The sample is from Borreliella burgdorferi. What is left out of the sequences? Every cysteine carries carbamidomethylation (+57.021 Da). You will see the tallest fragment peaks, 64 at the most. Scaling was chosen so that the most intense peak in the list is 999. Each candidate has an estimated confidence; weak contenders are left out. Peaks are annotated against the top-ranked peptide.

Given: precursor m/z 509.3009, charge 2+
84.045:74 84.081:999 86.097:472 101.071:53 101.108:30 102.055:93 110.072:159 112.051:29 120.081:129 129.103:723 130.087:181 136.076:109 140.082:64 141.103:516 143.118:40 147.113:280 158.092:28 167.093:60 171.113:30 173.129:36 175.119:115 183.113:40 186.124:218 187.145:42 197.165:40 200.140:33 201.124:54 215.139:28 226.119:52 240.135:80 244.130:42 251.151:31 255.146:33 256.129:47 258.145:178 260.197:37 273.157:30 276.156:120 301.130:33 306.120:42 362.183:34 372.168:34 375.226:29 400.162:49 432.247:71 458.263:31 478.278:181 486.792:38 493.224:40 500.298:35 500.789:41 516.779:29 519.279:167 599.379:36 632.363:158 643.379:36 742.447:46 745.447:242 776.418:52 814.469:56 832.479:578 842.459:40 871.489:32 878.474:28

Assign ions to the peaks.
84.08 (immonium K-NH3); 86.10 (immonium L/I); 101.11 (a1); 129.10 (y1-H2O); 130.09 (y1-NH3); 147.11 (y1); 226.12 (b2-H2O); 244.13 (b2); 260.20 (y2); 375.23 (y3); 432.25 (y4); 458.26 (b4); 500.30 (precursor-H2O²⁺); 500.79 (precursor-NH3²⁺); 643.38 (b6); 871.49 (b8)

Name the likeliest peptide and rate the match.
KDTLKGN[+0.9840]IK (prob. 99%)